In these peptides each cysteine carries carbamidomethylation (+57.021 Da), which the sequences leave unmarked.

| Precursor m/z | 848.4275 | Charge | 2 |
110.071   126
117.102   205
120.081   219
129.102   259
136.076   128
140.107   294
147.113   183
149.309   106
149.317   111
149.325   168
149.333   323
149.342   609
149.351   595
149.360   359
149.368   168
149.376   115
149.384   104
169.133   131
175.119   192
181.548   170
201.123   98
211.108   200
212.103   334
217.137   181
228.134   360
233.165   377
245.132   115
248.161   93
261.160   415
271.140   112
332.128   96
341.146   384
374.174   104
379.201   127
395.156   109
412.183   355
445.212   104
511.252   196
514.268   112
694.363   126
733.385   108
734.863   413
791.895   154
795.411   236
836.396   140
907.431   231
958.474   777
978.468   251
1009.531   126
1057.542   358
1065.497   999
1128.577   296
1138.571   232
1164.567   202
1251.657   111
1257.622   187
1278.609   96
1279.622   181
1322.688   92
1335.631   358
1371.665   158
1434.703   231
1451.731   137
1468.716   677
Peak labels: {"y1": 147.113, "y2": 248.161, "y3": 379.201, "y5": 694.363, "y6": 795.411, "y7": 958.474, "y8": 1057.542, "y9": 1128.577, "y10": 1257.622, "y11": 1371.665, "y12": 1468.716, "y12²⁺": 734.863, "b2": 228.134, "y1-H2O": 129.102, "b2-NH3": 211.108, "int PNE": 341.146, "int PNEA": 412.183, "int PNEAV": 511.252, "immonium Y": 136.076}
Assignment: VQPNEAVYTK(+56.03)MMTK (prob. 90%)
Modifications: propionylation on K10
Elemental formula: C74H122N18O23S2
Error: +1.9 ppm
Explained intensity: 36%
Backbone bonds with an ion: 11 of 13
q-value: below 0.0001
Protein match: Glucose-6-phosphate 1-dehydrogenase (G6PD, P11413)
Stretches of unproven order: V1-Q2, K10-M11

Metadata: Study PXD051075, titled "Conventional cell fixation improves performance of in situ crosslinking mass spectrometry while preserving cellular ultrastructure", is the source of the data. Organisms in this study: Escherichia coli and Homo sapiens. Sample conditions: strain: A549; material: cells; treatment: no fixation; dose: 1 mM labeling reagent; time: 30 min labeling; medium: Ham's F-12K with 10% FBS. Digest: trypsin. Acquisition details: instrument Orbitrap Eclipse, fragmentation HCD.